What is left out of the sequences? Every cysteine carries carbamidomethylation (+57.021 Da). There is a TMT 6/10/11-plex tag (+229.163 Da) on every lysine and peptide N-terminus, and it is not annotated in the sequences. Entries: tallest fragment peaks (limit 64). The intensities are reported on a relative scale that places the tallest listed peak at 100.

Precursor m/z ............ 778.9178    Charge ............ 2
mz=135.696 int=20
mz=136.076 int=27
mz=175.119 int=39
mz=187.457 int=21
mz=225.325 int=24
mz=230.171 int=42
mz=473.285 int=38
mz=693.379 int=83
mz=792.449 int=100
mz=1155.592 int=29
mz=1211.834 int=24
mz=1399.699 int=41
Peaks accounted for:
- 175.119: y1
- 473.285: y5
- 693.379: b5
- 792.449: b6
- 1155.592: b9
- 136.076: immonium Y
- 230.171: intact tag
Peptide: GSYGVVYEAVAGR
Assignment confidence: 0.90
Could also be: none
Theoretical neutral mass: 1555.8197 Da; Bond coverage: 5 of 12; Taxon: Homo sapiens

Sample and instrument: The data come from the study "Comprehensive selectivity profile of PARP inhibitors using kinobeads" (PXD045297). Biological source: Homo sapiens. Experimental condition: material: lysate mix of HEK293, K-562, HepG2 cells and placenta; method: kinobeads pull-down, TMT labelled. The digestion used trypsin.